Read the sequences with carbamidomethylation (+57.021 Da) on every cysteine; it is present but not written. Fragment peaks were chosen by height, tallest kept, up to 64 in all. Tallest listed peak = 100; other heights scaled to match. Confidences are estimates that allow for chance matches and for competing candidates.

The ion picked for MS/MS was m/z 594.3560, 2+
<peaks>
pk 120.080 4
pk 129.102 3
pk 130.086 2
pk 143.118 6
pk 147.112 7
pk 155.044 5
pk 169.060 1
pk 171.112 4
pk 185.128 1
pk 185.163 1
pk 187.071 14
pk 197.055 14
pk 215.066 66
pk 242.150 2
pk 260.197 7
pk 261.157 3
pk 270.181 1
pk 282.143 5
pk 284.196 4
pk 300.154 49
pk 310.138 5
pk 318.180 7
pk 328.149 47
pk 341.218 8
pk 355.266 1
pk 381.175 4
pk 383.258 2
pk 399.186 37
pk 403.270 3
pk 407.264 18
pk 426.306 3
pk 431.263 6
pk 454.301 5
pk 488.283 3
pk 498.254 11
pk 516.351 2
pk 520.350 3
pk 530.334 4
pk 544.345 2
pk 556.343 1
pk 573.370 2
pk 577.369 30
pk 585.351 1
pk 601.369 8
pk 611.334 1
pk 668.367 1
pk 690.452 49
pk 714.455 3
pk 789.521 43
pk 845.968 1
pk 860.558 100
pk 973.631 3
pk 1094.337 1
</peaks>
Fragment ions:
y1 147.112
y2 260.197
y3 407.264
y4 520.350
y5 577.369
y6 690.452
y7 789.521
y8 860.558
b2 215.066
b3 328.149
b4 399.186
b5 498.254
b6 611.334
y1-H2O 129.102
y1-NH3 130.086
b2-H2O 197.055
b3-H2O 310.138
b4-H2O 381.175
a2 187.071
a3 300.154
p-H2O(2+) 585.351
GI-CO internal 143.118
GI internal 171.112
IA internal 185.128
GIA internal 242.150
IF internal 261.157
VIG internal 270.181
IAV internal 284.196
GIF internal 318.180
GIAV internal 341.218
IGIF internal 431.263
F immonium 120.080
Putative IDs:
1. [Acetyl]-DGIAVIGIFLK (toss-up, 50%)
2. [Acetyl]-DGLAVLGIFLK (toss-up, 50%)
These differ only by I and L, which have the same mass.
Measured neutral mass: 1186.697 Da

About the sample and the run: Origin (species): Homo sapiens. Protease used: trypsin. Dissociation method: HCD.